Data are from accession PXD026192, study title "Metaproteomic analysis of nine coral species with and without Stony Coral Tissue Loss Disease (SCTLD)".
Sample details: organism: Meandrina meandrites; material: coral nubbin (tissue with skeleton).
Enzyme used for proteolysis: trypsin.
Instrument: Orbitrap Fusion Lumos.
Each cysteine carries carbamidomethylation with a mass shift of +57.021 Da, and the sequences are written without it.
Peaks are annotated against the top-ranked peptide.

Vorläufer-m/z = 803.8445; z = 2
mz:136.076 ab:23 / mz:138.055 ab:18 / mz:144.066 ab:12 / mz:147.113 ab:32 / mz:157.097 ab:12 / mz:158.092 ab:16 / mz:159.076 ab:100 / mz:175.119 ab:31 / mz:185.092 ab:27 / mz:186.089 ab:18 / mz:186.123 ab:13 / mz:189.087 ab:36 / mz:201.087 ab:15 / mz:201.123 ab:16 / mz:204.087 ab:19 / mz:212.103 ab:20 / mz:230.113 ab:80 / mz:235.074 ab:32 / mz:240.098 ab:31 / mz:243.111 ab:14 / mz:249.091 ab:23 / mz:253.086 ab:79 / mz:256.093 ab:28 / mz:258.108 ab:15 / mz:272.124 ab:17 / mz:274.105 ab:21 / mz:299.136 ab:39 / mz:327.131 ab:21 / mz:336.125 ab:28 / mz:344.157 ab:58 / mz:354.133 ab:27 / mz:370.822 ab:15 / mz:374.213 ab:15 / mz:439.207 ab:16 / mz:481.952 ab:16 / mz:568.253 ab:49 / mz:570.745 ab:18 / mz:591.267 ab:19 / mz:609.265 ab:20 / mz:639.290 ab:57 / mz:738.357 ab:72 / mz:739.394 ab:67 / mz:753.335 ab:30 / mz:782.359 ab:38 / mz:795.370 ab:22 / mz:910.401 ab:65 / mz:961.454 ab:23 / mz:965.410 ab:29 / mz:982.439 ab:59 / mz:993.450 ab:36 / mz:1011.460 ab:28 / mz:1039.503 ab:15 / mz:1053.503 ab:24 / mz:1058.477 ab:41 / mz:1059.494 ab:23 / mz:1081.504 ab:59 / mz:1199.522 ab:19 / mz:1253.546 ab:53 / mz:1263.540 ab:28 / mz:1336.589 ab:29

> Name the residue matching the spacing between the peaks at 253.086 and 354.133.
A residue mass of 101.048, that of threonine (T), matches the observed gap of 101.047.

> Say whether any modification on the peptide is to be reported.
Yes. Modification(s): oxidation on M15.

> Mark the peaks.
  253.09 y2
  354.13 y3
  1263.54 y12
  159.08 b2
  230.11 b3
  344.16 b4
  782.36 b8
  982.44 b10
  1081.50 b11
  1253.55 b13
  189.09 y2-CH4SO
  235.07 y2-H2O
  336.13 y3-H2O
  212.10 b3-H2O
  327.13 b4-NH3
  965.41 b10-NH3
  1336.59 b14-H2O
  157.10 internal VG
  158.09 internal AN-CO
  186.09 internal AN
  201.09 internal EA
  243.11 internal GAN
  249.09 internal TM[Oxidation]
  256.09 internal GDT-H2O
  272.12 internal VGD
  274.11 internal GDT
  439.21 internal PGFH
  568.25 internal PGFHE
  639.29 internal PGFHEA

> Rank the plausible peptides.
* TGANPGFHEAVGDTM[Oxidation]S: confident

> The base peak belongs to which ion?
The m/z 159.076 peak is b2, meaning the first 2 residues (TG), charge 1+.

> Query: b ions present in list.
b2, b3, b4, b8, b10, b11 and b13.

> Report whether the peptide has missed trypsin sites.
Count: 0.